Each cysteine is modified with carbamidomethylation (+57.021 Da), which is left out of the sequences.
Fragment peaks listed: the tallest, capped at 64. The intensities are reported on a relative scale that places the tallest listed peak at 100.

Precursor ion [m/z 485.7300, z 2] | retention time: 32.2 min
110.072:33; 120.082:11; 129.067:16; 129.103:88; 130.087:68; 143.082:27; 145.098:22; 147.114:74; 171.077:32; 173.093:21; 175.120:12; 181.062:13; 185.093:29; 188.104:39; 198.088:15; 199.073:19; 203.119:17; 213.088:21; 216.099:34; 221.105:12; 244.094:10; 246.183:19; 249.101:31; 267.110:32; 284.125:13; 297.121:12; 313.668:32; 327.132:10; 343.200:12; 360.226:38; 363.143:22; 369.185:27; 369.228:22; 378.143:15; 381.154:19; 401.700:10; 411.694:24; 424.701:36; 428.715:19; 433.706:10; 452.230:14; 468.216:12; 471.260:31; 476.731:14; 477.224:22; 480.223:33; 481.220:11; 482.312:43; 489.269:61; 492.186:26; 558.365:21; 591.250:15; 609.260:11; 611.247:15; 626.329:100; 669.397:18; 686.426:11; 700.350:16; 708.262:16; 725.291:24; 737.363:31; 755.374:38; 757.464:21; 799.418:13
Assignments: y1 +K at 147.114, y2 +V at 246.183, y3 +N at 360.226, y4 +E at 489.269, y5 +H at 626.329, y5^2+ at 313.668, y6 +Q(deam) at 755.374, y7^2+ +T at 428.715, b2 +NT at 216.099, b5 +Q(deam)HE at 611.247, b6 +N at 725.291, y1-H2O at 129.103, y1-NH3 at 130.087, y3-NH3 at 343.200, y4-H2O at 471.260, y6-H2O at 737.363, y6-H2O^2+ at 369.185, b2-H2O at 198.088, b2-NH3 at 199.073, b3-H2O at 327.132, b5-H2O^2+ at 297.121, b6-NH3 at 708.262, a2 at 188.104, p-H2O^2+ at 476.731, p-NH3^2+ at 477.224, int(EN) at 244.094, int(Q(deam)H) at 267.110, int(HEN-H2O) at 363.143, int(HEN) at 381.154, int(HENV) at 480.223, H immonium at 110.072
Ranked matches:
1. NTQ(deam)HENVK (prob. 0.90)
Chemical formula: C39H63N13O16
Mass error: -6.3 ppm
Explained intensity: 62%
Organism: Homo sapiens
Order taken from the database: none

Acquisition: The sample was obtained from Homo sapiens. Method used for fragmentation: HCD.